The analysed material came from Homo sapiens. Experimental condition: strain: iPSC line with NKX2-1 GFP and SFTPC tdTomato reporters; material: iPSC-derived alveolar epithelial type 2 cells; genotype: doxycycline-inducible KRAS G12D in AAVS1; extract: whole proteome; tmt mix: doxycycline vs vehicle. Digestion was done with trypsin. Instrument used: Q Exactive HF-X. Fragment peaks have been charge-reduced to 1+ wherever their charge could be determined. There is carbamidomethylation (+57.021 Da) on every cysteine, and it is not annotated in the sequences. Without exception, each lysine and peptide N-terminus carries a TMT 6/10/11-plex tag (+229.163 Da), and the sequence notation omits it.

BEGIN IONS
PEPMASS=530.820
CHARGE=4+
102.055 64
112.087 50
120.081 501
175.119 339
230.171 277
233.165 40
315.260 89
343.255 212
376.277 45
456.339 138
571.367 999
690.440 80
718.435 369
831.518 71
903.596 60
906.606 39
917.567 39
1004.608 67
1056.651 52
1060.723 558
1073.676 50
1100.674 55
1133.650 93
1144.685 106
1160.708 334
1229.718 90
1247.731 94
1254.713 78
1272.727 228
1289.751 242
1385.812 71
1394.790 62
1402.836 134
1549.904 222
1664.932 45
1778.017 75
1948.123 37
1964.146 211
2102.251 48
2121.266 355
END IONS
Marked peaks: 175.119 (y_1 +R), 1073.676 (y_7), 1160.708 (y_8 +S), 1289.751 (y_9 +E), 1402.836 (y_10 +L), 1549.904 (y_11 +F), 1664.932 (y_12 +D), 1778.017 (y_13 +I), 343.255 (b_1 +L), 456.339 (b_2 +I), 571.367 (b_3 +D), 718.435 (b_4 +F), 831.518 (b_5 +L), 1056.651 (y_7-NH3), 1272.727 (y_9-NH3), 1385.812 (y_10-NH3), 315.260 (a_1), 690.440 (a_4), 102.055 (E immonium), 112.087 (R-NH3 immonium), 120.081 (F immonium), 230.171 (cleaved tag)
Possible identities:
* LIDFLESGKTNLRR (prob. 99%)
Explained intensity: 69%; Backbone bonds with an ion: 8 of 13; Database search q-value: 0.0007; From protein: Probable ATP-dependent RNA helicase DDX17 (DDX17, Q92841); Organism: Homo sapiens; Neutral mass: 2119.251 Da